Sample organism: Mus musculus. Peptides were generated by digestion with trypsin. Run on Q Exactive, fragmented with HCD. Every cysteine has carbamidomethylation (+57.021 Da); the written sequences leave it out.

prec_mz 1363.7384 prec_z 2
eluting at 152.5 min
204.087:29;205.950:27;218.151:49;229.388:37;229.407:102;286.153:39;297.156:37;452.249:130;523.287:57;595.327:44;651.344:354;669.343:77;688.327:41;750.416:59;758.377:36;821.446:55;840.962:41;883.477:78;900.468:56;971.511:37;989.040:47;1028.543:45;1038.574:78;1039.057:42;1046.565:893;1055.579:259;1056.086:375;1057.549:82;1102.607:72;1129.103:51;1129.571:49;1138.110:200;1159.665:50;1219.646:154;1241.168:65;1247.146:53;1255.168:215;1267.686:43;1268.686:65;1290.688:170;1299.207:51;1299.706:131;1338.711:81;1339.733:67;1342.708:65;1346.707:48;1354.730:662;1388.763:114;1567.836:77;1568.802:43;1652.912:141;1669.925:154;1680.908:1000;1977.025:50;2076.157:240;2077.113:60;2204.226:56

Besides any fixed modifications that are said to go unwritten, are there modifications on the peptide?
Negative.

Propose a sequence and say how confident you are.
1. ERHFVTISSPLATQIPQAVGAAYAAK (confident)

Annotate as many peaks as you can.
218.151 (y2) | 452.249 (y4) | 523.287 (y5) | 651.344 (y7) | 750.416 (y8) | 821.446 (y9) | 1046.565 (y11) | 1159.665 (y12) | 1388.763 (y14) | 1669.925 (y17) | 1299.207 (y25²⁺) | 286.153 (b2) | 669.343 (b5) | 883.477 (b7) | 1057.549 (b9) | 1267.686 (b11) | 1338.711 (b12) | 1567.836 (b14) | 1680.908 (b15) | 840.962 (b15²⁺) | 1977.025 (b18) | 989.040 (b18²⁺) | 2076.157 (b19) | 1038.574 (b19²⁺) | 2204.226 (b21) | 1102.607 (b21²⁺) | 1138.110 (b22²⁺) | 1219.646 (b23²⁺) | 1255.168 (b24²⁺) | 1290.688 (b25²⁺) | 1652.912 (y17-NH3) | 1129.103 (b22-H2O²⁺) | 1354.730 (parent-H2O²⁺) | 297.156 (internal PQA) | 1268.686 (b11 iso1) | 1299.706 (y25²⁺ iso1)

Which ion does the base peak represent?
The signal at m/z 1680.908 corresponds to b15, namely the first 15 residues (ERHFVTISSPLATQI), charge 1+.